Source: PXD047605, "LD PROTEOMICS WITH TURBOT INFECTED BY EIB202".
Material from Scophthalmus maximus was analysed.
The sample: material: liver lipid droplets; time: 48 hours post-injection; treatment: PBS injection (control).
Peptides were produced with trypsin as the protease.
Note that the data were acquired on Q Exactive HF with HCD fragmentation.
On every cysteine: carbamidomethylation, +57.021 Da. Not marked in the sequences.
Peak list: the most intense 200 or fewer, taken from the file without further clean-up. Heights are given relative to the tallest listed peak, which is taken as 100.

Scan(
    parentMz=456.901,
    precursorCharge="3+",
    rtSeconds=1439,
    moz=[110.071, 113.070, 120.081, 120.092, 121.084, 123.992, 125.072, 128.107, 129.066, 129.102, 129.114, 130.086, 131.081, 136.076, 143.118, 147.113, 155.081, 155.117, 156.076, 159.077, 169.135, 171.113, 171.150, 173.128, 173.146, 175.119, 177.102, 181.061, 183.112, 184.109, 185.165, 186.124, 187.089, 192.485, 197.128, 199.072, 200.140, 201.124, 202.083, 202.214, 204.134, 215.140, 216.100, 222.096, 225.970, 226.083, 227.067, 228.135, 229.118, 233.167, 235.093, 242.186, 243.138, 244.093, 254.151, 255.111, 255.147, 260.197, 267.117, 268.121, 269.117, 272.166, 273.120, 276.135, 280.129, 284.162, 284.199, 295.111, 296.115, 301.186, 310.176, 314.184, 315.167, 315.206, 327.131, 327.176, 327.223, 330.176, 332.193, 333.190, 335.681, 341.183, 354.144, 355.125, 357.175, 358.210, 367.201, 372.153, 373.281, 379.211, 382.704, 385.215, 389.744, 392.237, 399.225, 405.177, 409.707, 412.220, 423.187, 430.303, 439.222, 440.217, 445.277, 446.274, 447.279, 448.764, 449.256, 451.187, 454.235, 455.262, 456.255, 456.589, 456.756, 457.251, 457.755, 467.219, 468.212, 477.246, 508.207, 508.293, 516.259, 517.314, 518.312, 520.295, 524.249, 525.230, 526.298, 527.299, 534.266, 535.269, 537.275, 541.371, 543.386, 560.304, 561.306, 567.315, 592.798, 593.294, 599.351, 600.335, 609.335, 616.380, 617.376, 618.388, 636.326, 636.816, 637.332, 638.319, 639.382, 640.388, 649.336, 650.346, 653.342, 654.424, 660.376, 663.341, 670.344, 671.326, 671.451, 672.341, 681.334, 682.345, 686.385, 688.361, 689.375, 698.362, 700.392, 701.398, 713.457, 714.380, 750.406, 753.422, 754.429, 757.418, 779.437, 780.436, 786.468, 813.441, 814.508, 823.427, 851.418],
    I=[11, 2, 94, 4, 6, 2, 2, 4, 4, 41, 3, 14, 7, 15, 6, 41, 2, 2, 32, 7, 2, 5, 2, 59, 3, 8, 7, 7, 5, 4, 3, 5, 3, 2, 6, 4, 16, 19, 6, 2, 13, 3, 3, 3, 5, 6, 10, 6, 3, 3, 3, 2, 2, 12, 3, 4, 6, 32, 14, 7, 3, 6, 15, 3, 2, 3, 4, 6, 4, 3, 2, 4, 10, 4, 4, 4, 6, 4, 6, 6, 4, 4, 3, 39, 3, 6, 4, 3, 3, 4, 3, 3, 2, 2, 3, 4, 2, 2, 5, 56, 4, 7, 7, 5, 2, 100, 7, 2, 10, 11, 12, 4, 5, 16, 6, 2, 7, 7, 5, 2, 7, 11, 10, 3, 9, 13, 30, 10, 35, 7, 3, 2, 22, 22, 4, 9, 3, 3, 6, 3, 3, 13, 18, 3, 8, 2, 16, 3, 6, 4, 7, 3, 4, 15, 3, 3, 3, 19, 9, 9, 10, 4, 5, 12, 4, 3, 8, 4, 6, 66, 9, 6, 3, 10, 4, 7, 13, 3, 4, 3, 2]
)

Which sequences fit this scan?
  KGSGFGFQDLQGK - 99%

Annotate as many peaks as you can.
* 120.08 = Imm-F
* 121.08 = Imm-F M+1
* 129.10 = y(1)-H2O
* 130.09 = y(1)-NH3
* 147.11 = y(1)
* 186.12 = b(2)
* 202.08 = GSG internal
* 204.13 = y(2)
* 255.15 = b(3)-H2O
* 314.18 = y(3)-H2O
* 315.17 = y(3)-NH3
* 330.18 = b(4)
* 332.19 = y(3)
* 335.68 = y(6)-H2O++
* 357.18 = QDL internal
* 409.71 = y(7)-NH3++
* 445.28 = y(4)
* 477.25 = b(5)
* 516.26 = b(6)-H2O
* 534.27 = b(6)
* 535.27 = b(6) M+1
* 560.30 = y(5)
* 561.31 = y(5) M+1
* 653.34 = a(7)
* 681.33 = b(7)
* 688.36 = y(6)

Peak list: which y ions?
y1, y2, y3, y4, y5 and y6.

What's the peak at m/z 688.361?
The ion at m/z 688.361 is y(6), corresponding to the last 6 residues (QDLQGK), charge 1+.

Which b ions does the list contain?
b2, b4, b5, b6 and b7.

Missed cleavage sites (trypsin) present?
1, located after K1.